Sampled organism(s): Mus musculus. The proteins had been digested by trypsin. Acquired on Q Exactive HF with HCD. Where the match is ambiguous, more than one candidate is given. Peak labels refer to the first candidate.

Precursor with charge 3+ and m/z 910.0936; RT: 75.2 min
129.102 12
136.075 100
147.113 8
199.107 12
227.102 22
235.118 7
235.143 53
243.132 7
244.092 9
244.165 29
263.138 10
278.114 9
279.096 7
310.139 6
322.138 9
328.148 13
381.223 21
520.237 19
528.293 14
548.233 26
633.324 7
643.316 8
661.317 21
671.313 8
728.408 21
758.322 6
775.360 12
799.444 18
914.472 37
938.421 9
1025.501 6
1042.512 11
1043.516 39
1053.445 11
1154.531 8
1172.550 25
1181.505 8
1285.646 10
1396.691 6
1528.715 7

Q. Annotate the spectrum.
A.
y1 147.113
y2 244.165
y3 381.223
y4 528.293
y6 728.408
y7 799.444
y8 914.472
y9 1043.516
y10 1172.550
y11 1285.646
y13 1528.715
b2 263.138
y1-H2O 129.102
y9-H2O 1025.501
a2 235.143
int(PE-CO) 199.107
int(PE) 227.102
int(HP) 235.118
int(LE) 243.132
int(DQ) 244.092
int(NY) 278.114
int(YD) 279.096
int(PET-H2O) 310.139
int(TGY) 322.138
int(PET) 328.148
int(YDQL) 520.237
int(PETGY) 548.233
int(PETGYI) 661.317
imm(Y) 136.075

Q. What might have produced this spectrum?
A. VYPETGYINYDQLEEN[Deamidated]ASLFHPK (99%)